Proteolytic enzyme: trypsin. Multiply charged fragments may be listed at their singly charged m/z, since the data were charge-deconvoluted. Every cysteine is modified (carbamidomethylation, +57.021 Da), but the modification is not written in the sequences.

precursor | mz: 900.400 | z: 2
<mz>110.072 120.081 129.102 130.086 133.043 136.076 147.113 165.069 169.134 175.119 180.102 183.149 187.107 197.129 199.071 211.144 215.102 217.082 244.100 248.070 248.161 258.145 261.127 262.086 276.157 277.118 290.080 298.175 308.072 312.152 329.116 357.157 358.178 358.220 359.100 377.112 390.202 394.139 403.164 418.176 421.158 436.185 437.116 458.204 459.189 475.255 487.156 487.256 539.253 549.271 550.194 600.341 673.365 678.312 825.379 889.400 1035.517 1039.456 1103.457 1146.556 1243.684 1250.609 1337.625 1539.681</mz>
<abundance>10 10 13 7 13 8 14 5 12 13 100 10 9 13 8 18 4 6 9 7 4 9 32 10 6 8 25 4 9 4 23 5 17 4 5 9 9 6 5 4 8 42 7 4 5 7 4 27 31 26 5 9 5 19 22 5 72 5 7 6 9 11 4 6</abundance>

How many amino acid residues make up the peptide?
Peptide length = 14 residues.

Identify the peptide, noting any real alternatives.
LM[Oxidation]CESQPLFEICEK
P(correct): 99%

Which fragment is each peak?
120.081 = imm(F), 129.102 = y1-H2O+, 130.086 = y1-NH3+, 133.043 = imm(C(cam)), 147.113 = y1+, 197.129 = b2-CH4SO+, 258.145 = y2-H2O+, 261.127 = b2+, 276.157 = y2+, 357.157 = b3-CH4SO+, 359.100 = int(CES-H2O), 377.112 = int(CES), 390.202 = int(LFE), 403.164 = int(EIC), 418.176 = y3-H2O+, 421.158 = b3+, 436.185 = y3+, 437.116 = int(M[Oxidation]CE), 487.256 = int(PLFE), 549.271 = y4+, 550.194 = b4+, 600.341 = int(PLFEI), 678.312 = y5+, 825.379 = y6+, 1035.517 = y8+, 1146.556 = y9-NH3+, 1250.609 = y10+, 1539.681 = y12+

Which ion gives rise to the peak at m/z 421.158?
m/z 421.158 is identified as b3+, representing the first 3 residues (LMC), charge 1+.

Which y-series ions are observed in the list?
y1, y2, y3, y4, y5, y6, y8, y10 and y12.

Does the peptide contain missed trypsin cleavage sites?
No missed sites.